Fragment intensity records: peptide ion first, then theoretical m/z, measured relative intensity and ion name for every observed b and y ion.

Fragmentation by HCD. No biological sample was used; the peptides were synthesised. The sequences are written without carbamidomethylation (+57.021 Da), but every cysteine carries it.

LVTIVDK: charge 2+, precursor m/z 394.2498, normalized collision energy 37
147.113|0.513 y1
213.160|0.202 b2
262.140|1.000 y2
314.207|0.065 b3
361.208|0.675 y3
474.292|0.090 y4
575.340|0.223 y5
674.408|0.047 y6

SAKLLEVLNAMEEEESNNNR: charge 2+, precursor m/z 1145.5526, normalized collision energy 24
400.255|0.462 b4
513.340|0.388 b5
517.248|0.222 y4
604.280|0.491 y5
642.382|0.643 b6
733.322|0.496 y6
741.451|0.932 b7
854.535|0.666 b8
862.365|0.243 y7
968.578|0.301 b9
991.408|0.440 y8
1039.615|0.604 b10
1066.518|0.364 y18++
1120.450|0.566 y9
1170.655|0.240 b11
1251.491|0.629 y10
1322.528|0.754 y11
1436.571|1.000 y12
1549.655|0.727 y13
1648.723|0.564 y14
1686.825|0.258 b15
1777.766|0.337 y15
1890.850|0.322 y16

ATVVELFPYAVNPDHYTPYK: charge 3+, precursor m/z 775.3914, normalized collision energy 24
147.113|0.108 y1
173.092|0.109 b2
272.160|0.153 b3
371.229|0.126 b4
407.229|0.124 y3
500.271|0.082 b5
613.356|0.096 b6
734.349|0.053 y12++
782.875|1.000 y13++
856.409|0.614 y14++
912.951|0.300 y15++
977.473|0.406 y16++
1020.479|0.091 y8
1027.007|0.350 y17++
1076.541|0.090 y18++
1134.521|0.094 y9

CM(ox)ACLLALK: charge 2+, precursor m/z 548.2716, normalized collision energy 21
147.113|0.421 y1
260.197|0.387 y2
308.073|0.499 b2
331.234|0.332 y3
379.110|0.239 b3
444.318|0.108 y4
557.402|0.077 y5
717.433|0.239 y6
765.309|0.095 b6
788.470|1.000 y7
836.346|0.308 b7
949.430|0.077 b8

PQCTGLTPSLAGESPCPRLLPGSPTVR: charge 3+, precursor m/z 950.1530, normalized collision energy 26
175.119|0.077 y1
226.119|0.679 b2
280.164|0.008 y5++
386.149|0.363 b3
472.288|0.015 y4
487.197|0.146 b4
544.218|0.081 b5
596.862|0.020 y11++
657.302|0.201 b6
713.394|0.043 y7
725.403|0.026 y13++
758.350|0.219 b7
768.919|0.193 y14++
826.478|0.014 y8
833.441|0.016 y15++
855.403|0.010 b8
861.951|0.102 y16++
897.470|0.127 y17++
942.435|0.024 b9
954.012|0.045 y18++
997.528|0.044 y19++
1046.054|1.000 y20++
1055.519|0.014 b10
1096.578|0.371 y21++
1126.556|0.011 b11
1181.631|0.200 y23++
1232.155|0.148 y24++
1312.170|0.218 y25++

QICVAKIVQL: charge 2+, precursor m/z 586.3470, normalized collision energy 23
132.102|0.189 y1
242.150|0.559 b2
260.160|0.542 y2
359.229|0.138 y3
402.181|0.065 b3
456.770|0.087 b8++
465.776|0.167 y8++
472.313|0.036 y4
501.249|0.047 b4
520.800|0.329 b9++
522.318|0.029 y9++
572.286|0.052 b5
600.408|0.145 y5
671.445|0.458 y6
770.513|0.302 y7
813.465|0.134 b7
912.534|0.418 b8
930.544|1.000 y8
1043.628|0.037 y9

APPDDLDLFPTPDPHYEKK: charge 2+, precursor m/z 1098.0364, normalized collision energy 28
169.097|0.076 b2
275.208|0.059 y2
496.204|0.071 b5
567.314|0.062 y4
609.288|0.054 b6
724.315|0.175 b7
801.425|1.000 y6
837.399|0.240 b8
907.952|0.133 y15++
984.467|0.562 b9
1013.505|0.080 y8
1013.991|0.122 y17++
1062.518|0.446 y18++
1211.605|0.616 y10
1358.674|0.239 y11
1394.647|0.410 b13
1471.758|0.079 y12

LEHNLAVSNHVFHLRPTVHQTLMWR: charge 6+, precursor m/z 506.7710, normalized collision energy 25
175.119|0.183 y1
243.134|0.166 b2
247.622|0.105 b4++
304.164|0.387 b5++
339.682|0.237 b6++
361.198|0.188 y2
372.525|0.136 b10+++
380.193|0.157 b3
405.547|0.106 b11+++
417.718|0.068 y6++
492.239|0.636 y3
494.236|0.557 b4
558.283|0.261 b10++
558.972|0.084 y13+++
586.306|1.000 y9++
605.323|0.500 y4
607.320|0.629 b5
607.817|0.082 b11++
607.995|0.587 y14+++
641.017|0.385 y15+++
678.357|0.409 b6
689.041|0.221 b18+++
706.370|0.586 y5
753.729|0.239 y18+++
834.429|0.133 y6